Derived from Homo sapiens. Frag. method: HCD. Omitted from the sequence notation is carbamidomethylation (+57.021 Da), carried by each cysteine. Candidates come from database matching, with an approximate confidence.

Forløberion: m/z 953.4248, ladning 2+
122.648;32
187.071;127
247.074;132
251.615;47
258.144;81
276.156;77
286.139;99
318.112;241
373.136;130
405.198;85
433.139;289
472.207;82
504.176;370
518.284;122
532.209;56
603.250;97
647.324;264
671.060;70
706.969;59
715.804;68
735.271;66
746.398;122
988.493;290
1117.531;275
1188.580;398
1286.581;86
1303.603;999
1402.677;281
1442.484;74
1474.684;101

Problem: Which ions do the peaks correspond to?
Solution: 276.156 is y2 | 405.198 is y3 | 518.284 is y4 | 647.324 is y5 | 746.398 is y6 | 988.493 is y8 | 1117.531 is y9 | 1188.580 is y10 | 1303.603 is y11 | 1402.677 is y12 | 187.071 is b2 | 318.112 is b3 | 433.139 is b4 | 504.176 is b5 | 603.250 is b6 | 258.144 is y2-H2O | 1286.581 is y11-NH3 | 247.074 is int(DM) | 286.139 is int(DAV)

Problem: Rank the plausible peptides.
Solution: ADMDAVDAENQVELEEK
Certainty: very high

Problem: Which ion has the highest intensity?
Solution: The peak at m/z 1303.603 is y11: the last 11 residues (DAENQVELEEK), charge 1+.

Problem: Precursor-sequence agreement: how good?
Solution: The expected m/z is 953.4228, making the error +2.1 ppm.